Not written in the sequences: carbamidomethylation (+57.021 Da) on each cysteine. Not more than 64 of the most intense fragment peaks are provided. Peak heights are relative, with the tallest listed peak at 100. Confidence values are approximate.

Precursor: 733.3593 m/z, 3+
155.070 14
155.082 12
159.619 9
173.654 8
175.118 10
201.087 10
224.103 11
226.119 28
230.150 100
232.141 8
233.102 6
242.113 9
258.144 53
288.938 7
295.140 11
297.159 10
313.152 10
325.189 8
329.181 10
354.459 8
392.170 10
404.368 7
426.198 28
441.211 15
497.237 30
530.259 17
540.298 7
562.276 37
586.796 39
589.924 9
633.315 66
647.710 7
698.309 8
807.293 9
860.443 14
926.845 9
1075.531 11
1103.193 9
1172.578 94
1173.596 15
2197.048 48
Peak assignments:
* 175.118 = y1
* 232.141 = y2
* 392.170 = y3
* 562.276 = y5
* 633.315 = y6
* 860.443 = y8
* 1075.531 = y11
* 1172.578 = y12
* 586.796 = y12++
* 258.144 = b3
* 329.181 = b4
* 530.259 = b7
* 230.150 = a3
* 155.082 = internal PG
* 201.087 = internal AE
* 224.103 = internal GSP-H2O
* 226.119 = internal PGA
* 242.113 = internal GSP
* 313.152 = internal SPGA
* 426.198 = internal PGAAE
* 441.211 = internal PGSAQ
* 497.237 = internal PGAAEA
Call: GSLAGGSPGAAEAPGSAQVAGLCGR
Estimated probability: 0.90
Elemental formula: C89H148N30O33S; Monoisotopic mass: 2197.0546 Da; Intensity explained: 75%; Backbone bonds with an ion: 11 of 24; Taxon: Homo sapiens; Measured neutral mass: 2197.056 Da; Termini: one end was not made by the enzyme; Order not fixed by the main ion series: G1-L3, G5-S7, P8-A13, G15-A17, Q18-V19, G21-L22

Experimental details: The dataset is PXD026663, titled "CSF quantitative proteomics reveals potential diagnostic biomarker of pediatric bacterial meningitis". The sample material stems from Homo sapiens. CSF 50 ul, RapigestSF denaturation, DTT reduction, IAM alkylation, overnight trypsin digestion, desalting; nanoLC (EASY-nLC 1000) Q Exactive Plus, 120 min gradient, DDA HCD. Sample conditions: material: cerebrospinal fluid. Digestion of the proteins employed trypsin. Processing: isotope clusters collapsed and converted to charge 1; other peaks left as measured.